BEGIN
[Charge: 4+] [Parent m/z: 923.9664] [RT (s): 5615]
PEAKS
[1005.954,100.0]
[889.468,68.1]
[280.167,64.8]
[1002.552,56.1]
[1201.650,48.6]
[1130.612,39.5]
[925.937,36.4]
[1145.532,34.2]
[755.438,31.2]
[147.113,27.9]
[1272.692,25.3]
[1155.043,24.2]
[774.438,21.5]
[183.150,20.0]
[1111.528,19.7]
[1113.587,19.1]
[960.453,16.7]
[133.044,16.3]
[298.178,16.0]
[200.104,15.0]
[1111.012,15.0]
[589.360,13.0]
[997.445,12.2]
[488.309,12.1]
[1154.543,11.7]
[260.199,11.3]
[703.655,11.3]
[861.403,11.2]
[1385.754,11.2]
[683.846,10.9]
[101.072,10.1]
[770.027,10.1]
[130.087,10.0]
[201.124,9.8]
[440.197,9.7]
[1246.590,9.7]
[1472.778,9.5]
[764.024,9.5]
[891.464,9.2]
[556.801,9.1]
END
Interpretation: LLDKGLDPNFHDPDSGEC[+57.0215]PLSLAAQLDNATDLLK - near certain, 99%
PTMs: carbamidomethylation on C18
Theoretical neutral mass: 3691.8040 Da
Mass error: +8.8 ppm
Intensity explained: 87%
Bond coverage: 17 of 33
Protein: SH3 and multiple ankyrin repeat domains protein 3 (SHANK3, Q9BYB0)
Residues: 209-242
Labelled peaks: [(101.072, "imm Q"), (130.087, "y1-NH3"), (133.044, "imm C(cam)"), (147.113, "y1"), (200.104, "internal-AQ"), (201.124, "internal-LS"), (260.199, "y2"), (280.167, "internal-PLS-H2O"), (298.178, "internal-PLS"), (488.309, "y4"), (556.801, "y10-H2O 2+"), (589.360, "y5"), (755.438, "b7"), (770.027, "b21 3+"), (774.438, "y7"), (861.403, "b16 2+"), (889.468, "y8"), (925.937, "b17 2+"), (997.445, "b18-NH3 2+"), (1002.552, "y9"), (1005.954, "b18 2+"), (1111.012, "b20 2+"), (1113.587, "b10"), (1130.612, "y10"), (1145.532, "b21-H2O 2+"), (1154.543, "b21 2+"), (1155.043, "b21 2+ isotope"), (1201.650, "y11"), (1246.590, "b23 2+"), (1272.692, "y12"), (1385.754, "y13")]

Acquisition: This one is from Homo sapiens. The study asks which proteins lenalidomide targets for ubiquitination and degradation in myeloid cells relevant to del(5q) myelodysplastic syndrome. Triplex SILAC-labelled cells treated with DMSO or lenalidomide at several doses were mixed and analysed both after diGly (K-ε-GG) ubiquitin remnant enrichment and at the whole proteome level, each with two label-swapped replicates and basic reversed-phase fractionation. The proteins underwent trypsin digestion. MS2 fragmentation method: HCD.